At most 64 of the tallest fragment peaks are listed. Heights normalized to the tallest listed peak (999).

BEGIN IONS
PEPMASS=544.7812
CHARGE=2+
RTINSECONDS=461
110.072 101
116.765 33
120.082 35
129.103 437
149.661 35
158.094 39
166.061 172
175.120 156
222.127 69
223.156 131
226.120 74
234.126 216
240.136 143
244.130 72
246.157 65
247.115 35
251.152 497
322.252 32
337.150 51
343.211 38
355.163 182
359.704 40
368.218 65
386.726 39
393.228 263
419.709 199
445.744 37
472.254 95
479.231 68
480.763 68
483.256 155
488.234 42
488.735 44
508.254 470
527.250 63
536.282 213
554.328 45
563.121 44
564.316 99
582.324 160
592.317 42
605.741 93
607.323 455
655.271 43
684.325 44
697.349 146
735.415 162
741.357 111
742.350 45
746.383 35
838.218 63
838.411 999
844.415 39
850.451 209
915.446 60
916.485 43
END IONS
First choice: LHPGPDEAPR, high, 99%
Theoretical neutral mass: 1087.5411 Da
Bond coverage: 6 of 9
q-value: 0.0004
Protein match: Oxidoreductase (C3Y92_10630, A0A4V0YQV8)
Residues: 489-498
Stretches of unproven order: G4-D6, A8-P9
Identified fragments: 110.072 imm(H), 158.094 y1-NH3, 175.120 y1, 223.156 a2, 251.152 b2, 343.211 y3, 419.709 y8++, 472.254 y4, 479.231 y9-H2O++, 488.234 y9++, 488.735 y9++ iso1, 741.357 y7, 838.411 y8

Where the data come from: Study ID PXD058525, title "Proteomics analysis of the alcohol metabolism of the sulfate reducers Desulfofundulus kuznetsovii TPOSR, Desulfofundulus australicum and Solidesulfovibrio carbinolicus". Recorded for this sample: material: cells; genotype: wild type; treatment: electron donor: ethanol; dose: 20 mM; medium: sulfate basal medium with cobalt and vitamin B12; time: mid-exponential phase. The digestion used trypsin. Recorded with HCD fragmentation (instrument: Orbitrap Exploris 480).